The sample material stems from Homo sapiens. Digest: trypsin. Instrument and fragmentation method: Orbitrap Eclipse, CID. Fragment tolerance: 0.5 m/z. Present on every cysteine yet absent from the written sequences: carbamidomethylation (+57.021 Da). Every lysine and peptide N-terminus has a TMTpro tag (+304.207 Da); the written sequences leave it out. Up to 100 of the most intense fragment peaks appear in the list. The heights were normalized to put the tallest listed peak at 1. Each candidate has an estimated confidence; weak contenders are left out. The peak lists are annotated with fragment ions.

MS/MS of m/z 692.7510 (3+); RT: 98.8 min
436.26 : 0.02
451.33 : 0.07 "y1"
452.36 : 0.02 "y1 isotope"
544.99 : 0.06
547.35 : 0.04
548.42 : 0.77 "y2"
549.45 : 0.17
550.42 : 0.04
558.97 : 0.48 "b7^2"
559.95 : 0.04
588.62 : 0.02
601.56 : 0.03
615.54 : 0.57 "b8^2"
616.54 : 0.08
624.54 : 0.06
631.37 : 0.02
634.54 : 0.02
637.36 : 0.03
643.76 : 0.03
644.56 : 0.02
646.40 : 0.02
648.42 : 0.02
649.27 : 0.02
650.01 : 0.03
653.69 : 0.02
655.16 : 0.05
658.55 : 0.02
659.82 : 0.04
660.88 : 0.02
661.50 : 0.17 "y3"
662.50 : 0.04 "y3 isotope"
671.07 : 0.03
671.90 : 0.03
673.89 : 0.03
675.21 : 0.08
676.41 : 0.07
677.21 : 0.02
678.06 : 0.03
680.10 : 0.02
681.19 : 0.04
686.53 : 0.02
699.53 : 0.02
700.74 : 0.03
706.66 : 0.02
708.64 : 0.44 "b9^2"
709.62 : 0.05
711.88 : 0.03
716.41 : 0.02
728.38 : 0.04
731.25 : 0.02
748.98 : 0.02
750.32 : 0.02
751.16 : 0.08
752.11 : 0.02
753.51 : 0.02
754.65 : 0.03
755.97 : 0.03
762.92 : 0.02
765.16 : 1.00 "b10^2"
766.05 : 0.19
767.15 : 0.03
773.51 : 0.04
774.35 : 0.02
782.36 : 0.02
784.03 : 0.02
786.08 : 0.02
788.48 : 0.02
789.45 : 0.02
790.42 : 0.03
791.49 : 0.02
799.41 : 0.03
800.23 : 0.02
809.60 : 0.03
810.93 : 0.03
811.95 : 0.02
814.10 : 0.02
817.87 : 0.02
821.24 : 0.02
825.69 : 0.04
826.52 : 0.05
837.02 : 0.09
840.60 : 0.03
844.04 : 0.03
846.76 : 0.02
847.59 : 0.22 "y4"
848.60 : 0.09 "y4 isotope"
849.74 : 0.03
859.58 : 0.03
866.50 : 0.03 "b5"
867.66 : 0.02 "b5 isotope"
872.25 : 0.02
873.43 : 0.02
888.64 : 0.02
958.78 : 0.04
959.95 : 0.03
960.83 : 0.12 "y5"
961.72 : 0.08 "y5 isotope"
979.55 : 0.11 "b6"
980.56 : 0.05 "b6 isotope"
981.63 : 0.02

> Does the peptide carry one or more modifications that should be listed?
No, none to report.

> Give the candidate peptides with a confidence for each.
MPLYGLHLWLPK
Estimated confidence: very high

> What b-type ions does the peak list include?
b5, b6, b7, b8, b9 and b10.

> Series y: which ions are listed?
y1, y2, y3, y4 and y5.